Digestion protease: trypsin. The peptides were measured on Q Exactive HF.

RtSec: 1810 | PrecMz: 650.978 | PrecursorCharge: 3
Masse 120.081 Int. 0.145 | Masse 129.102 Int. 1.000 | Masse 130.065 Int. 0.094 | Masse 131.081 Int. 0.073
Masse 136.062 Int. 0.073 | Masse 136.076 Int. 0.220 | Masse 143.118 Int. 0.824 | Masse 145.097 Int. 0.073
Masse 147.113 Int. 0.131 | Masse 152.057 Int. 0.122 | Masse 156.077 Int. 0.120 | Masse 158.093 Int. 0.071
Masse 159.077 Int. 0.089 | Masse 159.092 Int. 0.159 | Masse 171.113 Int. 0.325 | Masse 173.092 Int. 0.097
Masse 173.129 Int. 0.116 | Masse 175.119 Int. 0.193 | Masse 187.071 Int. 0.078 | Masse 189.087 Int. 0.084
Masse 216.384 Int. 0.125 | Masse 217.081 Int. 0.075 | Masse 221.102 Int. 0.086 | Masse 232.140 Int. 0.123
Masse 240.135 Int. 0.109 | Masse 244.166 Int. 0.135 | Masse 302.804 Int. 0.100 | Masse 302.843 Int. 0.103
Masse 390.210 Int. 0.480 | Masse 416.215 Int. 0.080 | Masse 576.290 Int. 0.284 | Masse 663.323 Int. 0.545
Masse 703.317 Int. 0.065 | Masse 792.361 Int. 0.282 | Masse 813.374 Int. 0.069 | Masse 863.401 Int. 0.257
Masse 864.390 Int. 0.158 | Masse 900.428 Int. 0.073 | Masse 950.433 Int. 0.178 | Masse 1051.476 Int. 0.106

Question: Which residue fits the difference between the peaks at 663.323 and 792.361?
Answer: The residue mass of glutamate (E) is 129.043, which matches the gap of 129.038.

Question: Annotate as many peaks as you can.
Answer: 175.119 (y1 +R), 232.140 (y2 +G), 390.210 (y4 +GT), 576.290 (y5 +W), 663.323 (y6 +S), 792.361 (y7 +E), 863.401 (y8 +A), 950.433 (y9 +S), 1051.476 (y10 +T), 171.113 (b2 +AV), 158.093 (y1-17), 240.135 (b3-18), 143.118 (a2), 131.081 (SA-28 internal), 159.077 (SA internal), 187.071 (GE internal), 189.087 (TS internal), 217.081 (SE internal), 416.215 (SEKA internal), 159.092 (immonium W)

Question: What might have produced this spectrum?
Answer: AVSEKAGEQTSAESWGTGR
Chance of being right: 99%
Other contenders: -